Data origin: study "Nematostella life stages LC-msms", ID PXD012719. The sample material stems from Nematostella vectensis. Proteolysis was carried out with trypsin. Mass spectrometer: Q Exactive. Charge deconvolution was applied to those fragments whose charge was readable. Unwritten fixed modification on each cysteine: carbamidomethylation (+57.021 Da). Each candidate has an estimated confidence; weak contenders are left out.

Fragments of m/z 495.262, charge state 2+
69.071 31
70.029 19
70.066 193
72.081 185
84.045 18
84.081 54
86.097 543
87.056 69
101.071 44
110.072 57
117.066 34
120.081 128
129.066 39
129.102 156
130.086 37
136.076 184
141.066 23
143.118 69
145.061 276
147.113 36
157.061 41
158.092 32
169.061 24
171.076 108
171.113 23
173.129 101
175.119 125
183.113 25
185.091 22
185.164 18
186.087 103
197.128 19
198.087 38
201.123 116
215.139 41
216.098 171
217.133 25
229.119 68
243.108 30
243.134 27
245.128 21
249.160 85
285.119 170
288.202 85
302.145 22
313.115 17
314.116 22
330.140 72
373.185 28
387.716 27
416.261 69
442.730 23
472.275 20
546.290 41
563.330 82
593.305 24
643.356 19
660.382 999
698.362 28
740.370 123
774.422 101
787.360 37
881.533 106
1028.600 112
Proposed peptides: {"SGANPFQIR": 0.99}
Calculated monoisotopic mass: 988.5090 Da | Taxon: Nematostella vectensis
Assignments:
| m/z | ion |
|---|---|
| 175.119 | y_1 |
| 288.202 | y_2 |
| 416.261 | y_3 |
| 563.330 | y_4 |
| 660.382 | y_5 |
| 774.422 | y_6 |
| 387.716 | y_6++ |
| 145.061 | b_2 |
| 216.098 | b_3 |
| 330.140 | b_4 |
| 158.092 | y_1-NH3 |
| 643.356 | y_5-NH3 |
| 198.087 | b_3-H2O |
| 313.115 | b_4-NH3 |
| 117.066 | a_2 |
| 302.145 | a_4 |
| 129.066 | GA internal |
| 186.087 | AN internal |
| 217.133 | PF-CO internal |
| 243.108 | GAN internal |
| 245.128 | PF internal |
| 373.185 | PFQ internal |
| 70.066 | imm. P |
| 84.045 | imm. Q-NH3 |
| 86.097 | imm. L/I |
| 87.056 | imm. N |
| 101.071 | imm. Q |
| 120.081 | imm. F |